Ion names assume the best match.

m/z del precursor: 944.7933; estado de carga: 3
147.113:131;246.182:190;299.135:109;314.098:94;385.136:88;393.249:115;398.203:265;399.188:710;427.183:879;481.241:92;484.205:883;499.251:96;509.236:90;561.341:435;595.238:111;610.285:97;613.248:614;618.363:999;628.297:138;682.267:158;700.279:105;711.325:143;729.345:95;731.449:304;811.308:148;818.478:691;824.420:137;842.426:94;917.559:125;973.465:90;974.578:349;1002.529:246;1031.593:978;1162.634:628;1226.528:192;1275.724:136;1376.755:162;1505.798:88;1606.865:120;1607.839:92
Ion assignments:
- 147.113: y1
- 246.182: y2
- 299.135: int PSN
- 314.098: b3
- 393.249: y3
- 398.203: int PSNV
- 399.188: a4
- 427.183: b4
- 484.205: b5
- 499.251: int PSNVT
- 561.341: y5
- 595.238: b6-H2O
- 613.248: b6
- 618.363: y6
- 628.297: int PSNVTE
- 682.267: b7-H2O
- 700.279: b7
- 731.449: y7
- 811.308: b8-H2O
- 818.478: y8
- 974.578: y10
- 1002.529: y20++
- 1031.593: y11
- 1162.634: y12
- 1226.528: b12
- 1275.724: y13
- 1376.755: y14
- 1505.798: y15
- 1606.865: y16
Interpretation: [Gln->pyro-Glu]-QSDLGESEPSNVTETLMGGVSLGPAFVK
Reliability: 99%
Formula: C122H194N30O45S | Calculated monoisotopic mass: 2831.3535 Da | Share of listed intensity explained: 90% | Source protein: Zinc finger and SCAN domain-containing protein 22 (ZSCAN22, P10073) | Organism: Homo sapiens | Neutral mass: 2831.358 Da

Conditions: Sample: Homo sapiens. The protein sample was treated with trypsin for digestion. Fragmentation mode: HCD.